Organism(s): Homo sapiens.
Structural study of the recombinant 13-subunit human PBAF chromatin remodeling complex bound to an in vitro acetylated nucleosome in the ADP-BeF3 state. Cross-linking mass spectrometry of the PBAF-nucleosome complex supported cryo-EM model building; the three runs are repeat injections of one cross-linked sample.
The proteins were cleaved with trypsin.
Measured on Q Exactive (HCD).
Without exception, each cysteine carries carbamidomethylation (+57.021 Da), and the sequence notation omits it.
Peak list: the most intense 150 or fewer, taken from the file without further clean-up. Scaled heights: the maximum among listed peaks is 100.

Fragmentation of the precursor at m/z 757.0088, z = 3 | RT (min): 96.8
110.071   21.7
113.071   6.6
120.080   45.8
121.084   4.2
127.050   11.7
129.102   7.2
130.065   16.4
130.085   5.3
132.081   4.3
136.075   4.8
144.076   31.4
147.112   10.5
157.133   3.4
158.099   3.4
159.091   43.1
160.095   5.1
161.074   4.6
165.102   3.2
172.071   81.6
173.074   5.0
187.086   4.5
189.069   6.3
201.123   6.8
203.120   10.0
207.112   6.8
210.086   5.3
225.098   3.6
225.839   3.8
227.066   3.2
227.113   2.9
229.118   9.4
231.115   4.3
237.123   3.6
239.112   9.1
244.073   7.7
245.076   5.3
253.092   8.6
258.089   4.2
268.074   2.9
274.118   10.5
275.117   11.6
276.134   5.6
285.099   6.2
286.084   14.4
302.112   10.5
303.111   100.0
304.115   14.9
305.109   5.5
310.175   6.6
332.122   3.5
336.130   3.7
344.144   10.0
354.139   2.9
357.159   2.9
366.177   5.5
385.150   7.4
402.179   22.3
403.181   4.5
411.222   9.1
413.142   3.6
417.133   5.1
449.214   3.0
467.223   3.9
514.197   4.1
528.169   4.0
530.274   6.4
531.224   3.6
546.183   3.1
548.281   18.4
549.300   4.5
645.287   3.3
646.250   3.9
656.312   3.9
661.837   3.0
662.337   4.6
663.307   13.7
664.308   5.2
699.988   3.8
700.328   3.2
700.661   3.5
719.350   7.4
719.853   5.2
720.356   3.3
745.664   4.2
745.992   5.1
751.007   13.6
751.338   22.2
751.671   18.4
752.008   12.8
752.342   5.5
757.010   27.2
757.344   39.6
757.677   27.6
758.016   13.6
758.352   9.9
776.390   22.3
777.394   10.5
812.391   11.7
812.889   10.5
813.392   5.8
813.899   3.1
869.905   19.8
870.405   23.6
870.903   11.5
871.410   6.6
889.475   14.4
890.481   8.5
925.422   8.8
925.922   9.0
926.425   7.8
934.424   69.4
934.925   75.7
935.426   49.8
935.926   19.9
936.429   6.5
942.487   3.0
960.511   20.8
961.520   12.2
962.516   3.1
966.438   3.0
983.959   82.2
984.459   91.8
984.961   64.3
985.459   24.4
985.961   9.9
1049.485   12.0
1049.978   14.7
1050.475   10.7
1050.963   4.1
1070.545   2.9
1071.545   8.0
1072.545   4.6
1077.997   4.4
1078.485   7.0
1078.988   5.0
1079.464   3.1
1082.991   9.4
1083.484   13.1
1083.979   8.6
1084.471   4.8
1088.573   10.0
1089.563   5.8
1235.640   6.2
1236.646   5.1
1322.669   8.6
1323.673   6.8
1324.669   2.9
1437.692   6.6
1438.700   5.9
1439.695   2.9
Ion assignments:
- 147.112: y(1)
- 310.175: y(2)
- 411.222: y(3)
- 548.281: y(4)
- 663.307: y(5)
- 776.390: y(6)
- 889.475: y(7)
- 960.511: y(8)
- 1088.573: y(9)
- 1235.640: y(10)
- 1322.669: y(11)
- 661.837: y(11)^2
- 1437.692: y(12)
- 719.350: y(12)^2
- 812.391: y(13)^2
- 869.905: y(14)^2
- 934.424: y(15)^2
- 983.959: y(16)^2
- 656.312: y(16)^3
- 1049.485: y(17)^2
- 699.988: y(17)^3
- 1077.997: y(18)^2
- 172.071: b(2)
- 303.111: b(3)
- 402.179: b(4)
- 531.224: b(5)
- 646.250: b(6)
- 129.102: y(1)-18
- 130.085: y(1)-17
- 530.274: y(4)-18
- 1071.545: y(9)-17
- 925.422: y(15)-18^2
- 285.099: b(3)-18
- 286.084: b(3)-17
- 385.150: b(4)-17
- 514.197: b(5)-17
- 144.076: a(2)
- 275.117: a(3)
- 751.007: precursor-18^3
- 751.338: precursor-17^3
- 757.010: precursor^3
- 161.074: internal GM-28
- 189.069: internal GM
- 201.123: internal VE-28
- 203.120: internal MV-28
- 225.098: internal DH-28
- 227.066: internal ED-18
- 229.118: internal VE
- 231.115: internal MV
- 239.112: internal HT
- 245.076: internal ED
- 253.092: internal DH
- 274.118: internal DW-28
- 276.134: internal FQ
- 302.112: internal DW
- 336.130: internal DHT-18
- 344.144: internal VED
- 354.139: internal DHT
- 366.177: internal LDH
- 467.223: internal LDHT
- 546.183: internal EDWD
- 110.071: imm. H
- 120.080: imm. F
- 136.075: imm. Y
- 159.091: imm. W
- 121.084: imm. F M+1
- 160.095: imm. W M+1
- 173.074: b(2) M+1
- 304.115: b(3) M+1
- 403.181: b(4) M+1
- 662.337: y(11)^2 M+1
- 664.308: y(5) M+1
- 700.328: y(17)^3 M+1
- 700.661: y(17)^3 M+2
- 719.853: y(12)^2 M+1
- 720.356: y(12)^2 M+2
- 751.671: precursor-17^3 M+1
- 752.008: precursor-17^3 M+2
- 752.342: precursor-17^3 M+3
- 757.344: precursor^3 M+1
- 757.677: precursor^3 M+2
- 758.016: precursor^3 M+3
- 777.394: y(6) M+1
- 812.889: y(13)^2 M+1
- 813.392: y(13)^2 M+2
- 813.899: y(13)^2 M+3
- 870.405: y(14)^2 M+1
- 870.903: y(14)^2 M+2
- 871.410: y(14)^2 M+3
- 890.481: y(7) M+1
- 925.922: y(15)-18^2 M+1
- 926.425: y(15)-18^2 M+2
- 934.925: y(15)^2 M+1
- 935.426: y(15)^2 M+2
- 935.926: y(15)^2 M+3
- 961.520: y(8) M+1
- 962.516: y(8) M+2
- 984.459: y(16)^2 M+1
- 984.961: y(16)^2 M+2
- 985.459: y(16)^2 M+3
- 1049.978: y(17)^2 M+1
- 1050.475: y(17)^2 M+2
- 1072.545: y(9)-17 M+1
- 1236.646: y(10) M+1
- 1323.673: y(11) M+1
- 1324.669: y(11) M+2
- 1438.700: y(12) M+1
- 1439.695: y(12) M+2
ID: NGMVEDWDSFQAILDHTYK
Assignment confidence: almost certain, 99%
Other possibilities: none in contention
Modifications: none | Molecular formula: C101H145N25O33S | Share of listed intensity explained: 88% | Backbone bonds with an ion: 18 of 18 | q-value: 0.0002 | Source protein: Actin-like protein 6A (ACTL6A, O96019) | Residues: 90-108